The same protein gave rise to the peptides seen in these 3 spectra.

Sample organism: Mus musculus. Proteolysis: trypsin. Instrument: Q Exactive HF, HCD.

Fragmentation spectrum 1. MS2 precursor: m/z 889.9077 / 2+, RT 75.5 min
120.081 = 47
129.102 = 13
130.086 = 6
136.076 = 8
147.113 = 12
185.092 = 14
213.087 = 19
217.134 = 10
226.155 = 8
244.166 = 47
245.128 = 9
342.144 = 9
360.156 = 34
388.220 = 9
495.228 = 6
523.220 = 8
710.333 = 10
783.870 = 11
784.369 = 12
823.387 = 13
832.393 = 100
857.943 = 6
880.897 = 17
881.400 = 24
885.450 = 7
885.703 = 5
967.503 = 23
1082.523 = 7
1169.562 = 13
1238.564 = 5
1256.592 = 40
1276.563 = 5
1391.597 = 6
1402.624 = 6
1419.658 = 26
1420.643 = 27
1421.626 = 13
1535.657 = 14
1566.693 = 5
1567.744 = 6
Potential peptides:
- DPFYSSDFRFEGSPK | firm
Peak assignments:
y1: 147.113
y2: 244.166
y4: 388.220
y8: 967.503
y9: 1082.523
y10: 1169.562
y11: 1256.592
y12: 1419.658
y12^2: 710.333
y13^2: 783.870
y14^2: 832.393
b2: 213.087
b3: 360.156
b4: 523.220
b11: 1391.597
b13: 1535.657
y1-H2O: 129.102
y1-NH3: 130.086
y2-H2O: 226.155
y12-NH3: 1402.624
y14-H2O^2: 823.387
b3-H2O: 342.144
a2: 185.092
a4: 495.228
precursor-H2O^2: 880.897
precursor-NH3^2: 881.400
int(PF-CO): 217.134
int(PF): 245.128
F immonium: 120.081
Y immonium: 136.076
y13^2 isotope: 784.369

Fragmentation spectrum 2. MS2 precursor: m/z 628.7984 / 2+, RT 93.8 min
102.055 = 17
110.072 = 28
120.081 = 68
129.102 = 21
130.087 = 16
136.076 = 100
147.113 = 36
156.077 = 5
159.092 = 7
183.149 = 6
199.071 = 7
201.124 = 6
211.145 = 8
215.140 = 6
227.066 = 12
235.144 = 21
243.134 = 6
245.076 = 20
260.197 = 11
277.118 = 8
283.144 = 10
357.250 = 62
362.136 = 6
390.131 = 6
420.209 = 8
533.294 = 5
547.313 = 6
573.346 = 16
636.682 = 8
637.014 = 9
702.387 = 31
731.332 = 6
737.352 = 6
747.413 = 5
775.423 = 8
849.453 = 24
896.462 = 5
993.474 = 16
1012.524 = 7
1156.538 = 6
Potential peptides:
- EDYFECIPLK | firm
Peak assignments:
y1: 147.113
y2: 260.197
y3: 357.250
y5: 573.346
y6: 702.387
y7: 849.453
y8: 1012.524
b2: 245.076
y1-H2O: 129.102
y1-NH3: 130.087
b2-H2O: 227.066
b3-H2O: 390.131
a1: 102.055
int(IP-CO): 183.149
int(IP): 211.145
int(FE): 277.118
F immonium: 120.081
Y immonium: 136.076

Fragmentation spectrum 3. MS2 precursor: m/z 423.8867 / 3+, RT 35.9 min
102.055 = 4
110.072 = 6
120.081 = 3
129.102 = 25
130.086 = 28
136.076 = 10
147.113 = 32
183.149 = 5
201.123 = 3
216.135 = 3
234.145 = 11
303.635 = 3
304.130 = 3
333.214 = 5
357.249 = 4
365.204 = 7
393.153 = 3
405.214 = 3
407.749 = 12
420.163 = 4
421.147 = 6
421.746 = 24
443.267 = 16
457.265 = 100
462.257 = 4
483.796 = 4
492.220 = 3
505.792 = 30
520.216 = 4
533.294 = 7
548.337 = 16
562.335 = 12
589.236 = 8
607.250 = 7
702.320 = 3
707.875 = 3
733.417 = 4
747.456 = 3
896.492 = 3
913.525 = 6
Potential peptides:
- QDGHVSLAEVSK | firm
Peak assignments:
y1: 147.113
y2: 234.145
y3: 333.214
y4: 462.257
y5: 533.294
y7: 733.417
y1-H2O: 129.102
y1-NH3: 130.086
y2-H2O: 216.135
b4-H2O: 420.163
b4-NH3: 421.147
b5-NH3: 520.216
b6-NH3: 607.250
b6-H2O^2: 303.635
b6-NH3^2: 304.130
E immonium: 102.055
H immonium: 110.072

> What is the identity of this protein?
Calmin (Clmn, Q8C5W0).

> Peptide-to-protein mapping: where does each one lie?
DPFYSSDFRFEGSPK (441-455), QDGHVSLAEVSK (463-474), EDYFECIPLK (563-572).

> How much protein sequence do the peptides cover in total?
Coverage: 37 of 1052 residues, 4%.